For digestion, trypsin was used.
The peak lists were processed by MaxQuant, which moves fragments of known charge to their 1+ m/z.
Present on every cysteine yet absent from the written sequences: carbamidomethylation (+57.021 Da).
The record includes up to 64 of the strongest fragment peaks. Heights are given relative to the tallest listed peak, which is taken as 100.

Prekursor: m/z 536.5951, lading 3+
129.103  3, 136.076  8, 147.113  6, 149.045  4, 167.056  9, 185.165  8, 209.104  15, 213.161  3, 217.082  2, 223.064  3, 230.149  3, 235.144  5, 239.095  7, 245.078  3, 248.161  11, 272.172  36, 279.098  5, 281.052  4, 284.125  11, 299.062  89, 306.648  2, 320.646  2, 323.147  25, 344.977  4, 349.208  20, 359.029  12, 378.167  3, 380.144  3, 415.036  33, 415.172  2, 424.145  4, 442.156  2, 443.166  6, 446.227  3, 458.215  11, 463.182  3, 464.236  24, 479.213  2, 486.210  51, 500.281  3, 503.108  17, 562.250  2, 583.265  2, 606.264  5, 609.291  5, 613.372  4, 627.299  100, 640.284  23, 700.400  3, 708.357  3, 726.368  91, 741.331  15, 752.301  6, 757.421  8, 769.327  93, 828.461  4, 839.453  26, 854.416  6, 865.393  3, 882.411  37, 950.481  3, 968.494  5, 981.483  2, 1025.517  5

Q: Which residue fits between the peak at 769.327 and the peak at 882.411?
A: Observed difference: 113.084. Matching residue: leucine or isoleucine (L/I). Residue mass: 113.084.

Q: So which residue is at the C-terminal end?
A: Lysine (K)

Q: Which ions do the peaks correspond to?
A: 147.113 is y1; 248.161 is y2; 349.208 is y3; 464.236 is y4; 627.299 is y5; 726.368 is y6; 839.453 is y7; 968.494 is y8; 1025.517 is y9; 209.104 is b2; 323.147 is b3; 486.210 is b4; 583.265 is b5; 640.284 is b6; 320.646 is b6^2; 769.327 is b7; 882.411 is b8; 981.483 is b9; 129.103 is y1-H2O; 230.149 is y2-H2O; 446.227 is y4-H2O; 609.291 is y5-H2O; 708.357 is y6-H2O; 950.481 is y8-H2O; 752.301 is b7-NH3; 865.393 is b8-NH3; 458.215 is a4; 741.331 is a7; 854.416 is a8; 185.165 is IV-CO internal; 213.161 is IV internal; 217.082 is DT internal; 279.098 is YD internal; 284.125 is PGE internal; 378.167 is VYD internal; 380.144 is YDT internal; 415.172 is HNY internal; 479.213 is VYDT internal; 136.076 is immonium Y

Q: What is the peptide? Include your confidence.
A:
1. AHNYPGEIVYDTTK [very high, 99%]

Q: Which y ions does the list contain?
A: y1, y2, y3, y4, y5, y6, y7, y8 and y9.

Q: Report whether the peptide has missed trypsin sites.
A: No missed sites.